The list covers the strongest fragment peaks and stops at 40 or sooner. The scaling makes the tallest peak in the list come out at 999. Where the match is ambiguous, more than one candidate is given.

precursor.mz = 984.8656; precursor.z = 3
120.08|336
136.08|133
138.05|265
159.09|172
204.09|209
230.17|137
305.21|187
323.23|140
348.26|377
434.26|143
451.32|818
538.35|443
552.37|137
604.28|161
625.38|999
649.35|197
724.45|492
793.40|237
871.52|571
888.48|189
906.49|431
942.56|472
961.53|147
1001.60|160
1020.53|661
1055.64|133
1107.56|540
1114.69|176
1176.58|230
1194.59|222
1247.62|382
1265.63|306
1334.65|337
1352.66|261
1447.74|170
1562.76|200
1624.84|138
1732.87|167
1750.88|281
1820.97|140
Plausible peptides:
* (+304.21)-ESQGSLNSSASLDLGFLAFVSSK(+304.21) (0.99)
Molecular formula: C118[13C]14H212N28[15N]4O43
Precursor error: +0.4 ppm
Cleavages seen: 17 of 22
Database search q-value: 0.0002
Protein match: Regulator of G-protein signaling 14 (Rgs14, O08773)
Protein positions: 257-279
Peak annotations: y3 at 625.38, y1 at 451.32, b7 at 1020.53, y5 at 871.52, b8 at 1107.56, y4 at 724.45, y6 at 942.56, y2 at 538.35, b6 at 906.49, b10-H2O at 1247.62, b11-H2O at 1334.65, imm(F) at 120.08, b10 at 1265.63, b15 at 1750.88, b11 at 1352.66, b5 at 793.40, b9-H2O at 1176.58, b9 at 1194.59, b13-H2O at 1562.76, b3 at 649.35, b6-H2O at 888.48, intact tag at 305.21, b12-H2O at 1447.74, b15-H2O at 1732.87, b1 at 434.26, y7 at 1055.64

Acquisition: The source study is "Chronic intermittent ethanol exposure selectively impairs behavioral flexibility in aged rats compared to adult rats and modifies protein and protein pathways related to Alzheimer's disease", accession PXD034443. This sample is of Rattus norvegicus origin. Sample details: material: hippocampus; time: aged (70 weeks old at start); tmt mix: ethanol gavage and water gavage rats; fraction: 12. The proteins had been digested by trypsin. MS instrument: Q Exactive HF.